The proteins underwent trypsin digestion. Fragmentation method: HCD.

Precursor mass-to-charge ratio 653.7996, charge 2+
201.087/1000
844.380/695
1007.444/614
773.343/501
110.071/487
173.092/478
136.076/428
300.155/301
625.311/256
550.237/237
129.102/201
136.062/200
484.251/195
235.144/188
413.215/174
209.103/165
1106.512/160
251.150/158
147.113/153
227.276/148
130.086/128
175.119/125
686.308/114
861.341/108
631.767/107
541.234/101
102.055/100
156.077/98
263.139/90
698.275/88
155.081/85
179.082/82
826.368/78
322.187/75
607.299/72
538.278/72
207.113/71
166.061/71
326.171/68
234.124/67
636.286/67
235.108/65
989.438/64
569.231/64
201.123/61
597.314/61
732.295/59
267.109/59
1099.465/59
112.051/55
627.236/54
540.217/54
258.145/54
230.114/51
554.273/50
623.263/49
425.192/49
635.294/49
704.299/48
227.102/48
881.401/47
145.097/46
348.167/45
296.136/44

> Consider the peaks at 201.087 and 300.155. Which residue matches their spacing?
A gap of 99.068 fits valine (V), residue mass 99.068.

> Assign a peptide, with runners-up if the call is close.
#1 AEVYASSDAHEK | 0.99

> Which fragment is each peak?
  201.087 b2+
  844.380 y8+
  1007.444 y9+
  773.343 y7+
  110.071 imm H
  173.092 a2+
  136.076 imm Y
  300.155 b3+
  129.102 y1-H2O+
  484.251 y4+
  235.144 int(VY-CO)
  413.215 y3+
  209.103 int(AH)
  1106.512 y10+
  147.113 y1+
  130.086 y1-NH3+
  686.308 y6+
  102.055 imm E
  263.139 int(VY)
  826.368 y8-H2O+
  207.113 int(YA-CO)
  235.108 int(YA)
  989.438 y9-H2O+
  267.109 int(HE)
  258.145 y2-H2O+

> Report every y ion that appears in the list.
y1, y3, y4, y6, y7, y8, y9 and y10.

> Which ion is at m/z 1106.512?
You are looking at y10+ at m/z 1106.512, which corresponds to the last 10 residues (VYASSDAHEK), charge 1+.

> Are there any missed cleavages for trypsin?
Zero missed sites.

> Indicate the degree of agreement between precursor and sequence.
Calculated m/z 653.7991 implies an error of +0.7 ppm.